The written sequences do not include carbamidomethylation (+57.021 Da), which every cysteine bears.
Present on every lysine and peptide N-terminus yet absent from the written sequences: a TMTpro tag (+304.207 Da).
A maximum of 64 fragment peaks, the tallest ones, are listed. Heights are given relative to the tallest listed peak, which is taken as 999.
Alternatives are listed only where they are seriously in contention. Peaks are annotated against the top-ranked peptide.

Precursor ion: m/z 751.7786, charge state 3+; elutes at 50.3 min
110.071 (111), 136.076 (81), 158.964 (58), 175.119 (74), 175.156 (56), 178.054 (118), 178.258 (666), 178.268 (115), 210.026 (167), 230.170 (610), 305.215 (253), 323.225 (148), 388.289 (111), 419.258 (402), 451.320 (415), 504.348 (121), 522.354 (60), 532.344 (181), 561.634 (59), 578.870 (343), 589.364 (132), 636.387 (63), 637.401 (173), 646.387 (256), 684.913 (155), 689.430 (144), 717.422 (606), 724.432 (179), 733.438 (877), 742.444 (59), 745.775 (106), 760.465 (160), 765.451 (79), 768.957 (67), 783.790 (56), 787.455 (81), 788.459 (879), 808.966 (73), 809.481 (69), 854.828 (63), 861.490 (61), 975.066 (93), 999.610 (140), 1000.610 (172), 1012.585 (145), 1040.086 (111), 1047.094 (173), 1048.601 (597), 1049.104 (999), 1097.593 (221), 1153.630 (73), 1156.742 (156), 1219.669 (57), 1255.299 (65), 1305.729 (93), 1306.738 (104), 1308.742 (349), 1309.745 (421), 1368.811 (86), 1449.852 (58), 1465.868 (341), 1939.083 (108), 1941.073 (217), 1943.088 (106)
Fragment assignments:
| m/z | ion |
|---|---|
| 451.320 | y1+ |
| 637.401 | y2+ |
| 724.432 | y3+ |
| 1156.742 | y4+ |
| 578.870 | y4++ |
| 636.387 | y5++ |
| 1368.811 | y6+ |
| 684.913 | y6++ |
| 1465.868 | y7+ |
| 733.438 | y7++ |
| 768.957 | y8++ |
| 861.490 | y11++ |
| 419.258 | b1+ |
| 532.344 | b2+ |
| 589.364 | b3+ |
| 646.387 | b4+ |
| 717.422 | b5+ |
| 788.459 | b6+ |
| 1097.593 | b9+ |
| 765.451 | b10++ |
| 808.966 | b11++ |
| 504.348 | a2+ |
| 689.430 | a5+ |
| 760.465 | a6+ |
| 745.775 | prec-H2O+++ |
| 742.444 | int(PPDK) |
| 305.215 | cleaved tag |
Peptide call: NLGGAAPPDKSWK
Confidence in the match: 99%
Elemental formula: C84[13C]21H168N20[15N]6O27
Matched intensity: 49%
Bond coverage: 12 of 12
From protein: N-acetylated-alpha-linked acidic dipeptidase 2 (Naalad2, Q9CZR2)
Position in protein: 298-310
Measured neutral mass: 2252.314 Da
Residues whose order the peaks leave open: none

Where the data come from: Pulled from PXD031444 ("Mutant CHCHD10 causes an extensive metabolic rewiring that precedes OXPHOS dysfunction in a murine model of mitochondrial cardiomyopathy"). Taxon: Mus musculus. Digestion protease: trypsin. Peptides were fragmented with HCD and the spectra were recorded on Orbitrap Fusion Lumos.